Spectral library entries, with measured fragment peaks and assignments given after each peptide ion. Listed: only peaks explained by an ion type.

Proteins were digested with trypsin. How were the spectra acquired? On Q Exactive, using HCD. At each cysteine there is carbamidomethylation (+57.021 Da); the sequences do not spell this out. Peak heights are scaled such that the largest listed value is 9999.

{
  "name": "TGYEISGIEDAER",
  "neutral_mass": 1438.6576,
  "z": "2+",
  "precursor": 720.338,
  "productMz": [102.06, 131.08, 136.08, 159.08, 175.12, 193.10, 215.14, 221.09, 243.13, 258.14, 265.12, 293.11, 294.14, 304.13, 304.16, 322.14, 350.13, 375.20, 406.20, 423.19, 433.17, 451.18, 490.23, 536.27, 564.27, 619.27, 732.35, 789.37, 858.39, 876.41, 989.49, 1100.52, 1118.53],
  "y": [213, 267, 9999, 856, 1349, 631, 508, 626, 165, 240, 530, 1972, 177, 337, 167, 2261, 641, 1470, 273, 647, 431, 2319, 636, 338, 277, 1048, 538, 2702, 224, 6816, 3010, 322, 1670],
  "ion": ["E immonium", "a2", "Y immonium", "b2", "y1", "internal GY-28", "internal EI-28", "internal GY", "internal EI", "internal ISG", "internal YE-28", "internal YE", "a3", "b3-18", "y2", "b3", "internal GYE", "y3", "internal YEI", "a4", "b4-18", "b4", "y4", "a5", "b5", "y5", "y6", "y7", "y8-18", "y8", "y9", "y10-18", "y10"]
}
Estimated probability: 99%

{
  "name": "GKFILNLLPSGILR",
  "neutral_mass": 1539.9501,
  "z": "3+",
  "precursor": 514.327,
  "productMz": [120.08, 157.10, 158.09, 175.12, 185.09, 186.12, 199.18, 200.14, 227.17, 228.13, 233.16, 242.11, 261.16, 271.18, 321.70, 341.22, 355.20, 446.28, 458.31, 545.34, 559.36, 624.38, 625.37, 642.39, 656.38, 673.40, 769.46, 786.49],
  "y": [2398, 360, 316, 1483, 349, 561, 317, 352, 277, 743, 934, 355, 439, 386, 1988, 480, 429, 415, 648, 1763, 439, 549, 378, 9999, 969, 937, 632, 1362],
  "ion": ["F immonium", "internal PS-28", "y1-17", "y1", "internal PS", "b2", "internal IL-28", "internal LN-28", "internal IL", "internal LN", "internal FI-28", "internal PSG", "internal FI", "y2-17", "y6(2+)", "internal ILN", "internal LPSG", "b4", "y4", "y5", "b5", "y6-18", "y6-17", "y6", "b6-17", "b6", "b7-17", "b7"]
}
Estimated probability: 99%